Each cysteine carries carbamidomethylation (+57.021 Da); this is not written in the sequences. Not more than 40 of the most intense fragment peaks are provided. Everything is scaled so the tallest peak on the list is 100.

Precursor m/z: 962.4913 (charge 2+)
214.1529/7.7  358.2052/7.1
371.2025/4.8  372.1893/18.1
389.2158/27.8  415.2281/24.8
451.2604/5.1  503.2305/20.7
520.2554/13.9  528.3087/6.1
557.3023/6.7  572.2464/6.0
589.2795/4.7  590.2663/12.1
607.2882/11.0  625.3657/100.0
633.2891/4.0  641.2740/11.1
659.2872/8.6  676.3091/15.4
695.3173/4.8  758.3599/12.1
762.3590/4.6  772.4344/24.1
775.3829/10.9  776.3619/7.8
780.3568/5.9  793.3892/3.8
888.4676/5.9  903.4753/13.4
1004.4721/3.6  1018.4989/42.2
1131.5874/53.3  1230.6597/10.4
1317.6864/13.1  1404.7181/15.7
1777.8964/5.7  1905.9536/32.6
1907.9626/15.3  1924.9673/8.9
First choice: QIFMSSVIDMFPIGPNK - confident
Formula: C88H138N20O24S2 | Calculated mass: 1922.9634 Da | Cleavages seen: 12 of 16 | Order taken from the database: Q1-F3, P15-K17
Ions assigned:
214.1529/7.7 [a2]  358.2052/7.1 [y3]
371.2025/4.8 [b3-18]  372.1893/18.1 [b3-17]
389.2158/27.8 [b3]  415.2281/24.8 [y4]
451.2604/5.1 [none]  503.2305/20.7 [b4-17]
520.2554/13.9 [b4]  528.3087/6.1 [y5]
557.3023/6.7 [none]  572.2464/6.0 [none]
589.2795/4.7 [b5-18]  590.2663/12.1 [b5-17]
607.2882/11.0 [b5]  625.3657/100.0 [y6]
633.2891/4.0 [none]  641.2740/11.1 [none]
659.2872/8.6 [none]  676.3091/15.4 [b6-18]
695.3173/4.8 [none]  758.3599/12.1 [none]
762.3590/4.6 [none]  772.4344/24.1 [y7]
775.3829/10.9 [b7-18]  776.3619/7.8 [b7-17]
780.3568/5.9 [none]  793.3892/3.8 [b7]
888.4676/5.9 [b8-18]  903.4753/13.4 [y8]
1004.4721/3.6 [b9-17]  1018.4989/42.2 [y9]
1131.5874/53.3 [y10]  1230.6597/10.4 [y11]
1317.6864/13.1 [y12]  1404.7181/15.7 [y13]
1777.8964/5.7 [none]  1905.9536/32.6 [none]
1907.9626/15.3 [none]  1924.9673/8.9 [none]

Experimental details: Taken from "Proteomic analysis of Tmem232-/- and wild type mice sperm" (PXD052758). The sample originates from Mus musculus. Protein cleavage by trypsin. The mass spectrometer used for acquisition was timsTOF Pro. Fragment peaks have been charge-reduced to 1+ wherever their charge could be determined.